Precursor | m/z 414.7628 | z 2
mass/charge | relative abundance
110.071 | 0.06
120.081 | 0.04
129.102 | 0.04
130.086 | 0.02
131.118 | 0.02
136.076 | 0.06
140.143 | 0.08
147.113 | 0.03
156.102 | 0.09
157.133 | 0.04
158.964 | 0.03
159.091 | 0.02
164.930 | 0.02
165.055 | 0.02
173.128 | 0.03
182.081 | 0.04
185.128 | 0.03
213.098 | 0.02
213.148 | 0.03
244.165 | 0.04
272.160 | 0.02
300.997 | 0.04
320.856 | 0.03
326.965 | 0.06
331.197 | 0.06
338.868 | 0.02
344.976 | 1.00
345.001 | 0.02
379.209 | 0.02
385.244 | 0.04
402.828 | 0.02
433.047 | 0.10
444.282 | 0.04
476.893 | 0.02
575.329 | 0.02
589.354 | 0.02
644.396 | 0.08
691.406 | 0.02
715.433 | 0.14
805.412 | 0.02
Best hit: LAK(+72.02)ISPK
Estimated probability: 75%
Lower-ranked matches: something unlisted, 25%
Measured neutral mass: 827.511 Da
Explained peaks:
147.113,y1
244.165,y2
331.197,y3
444.282,y4
644.396,y5
715.433,y6
185.128,b2
385.244,b3
129.102,y1-H2O
130.086,y1-NH3
157.133,a2

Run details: The biological material was derived from Frankliniella sp. BIOUG14947-G11. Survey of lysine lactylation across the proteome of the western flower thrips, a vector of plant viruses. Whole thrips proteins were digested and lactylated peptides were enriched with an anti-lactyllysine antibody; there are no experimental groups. Experimental condition: material: whole insect; extract: anti-lactyllysine immunoaffinity enrichment. The sample was digested using trypsin. Instrument: Q Exactive HF; fragmentation: HCD.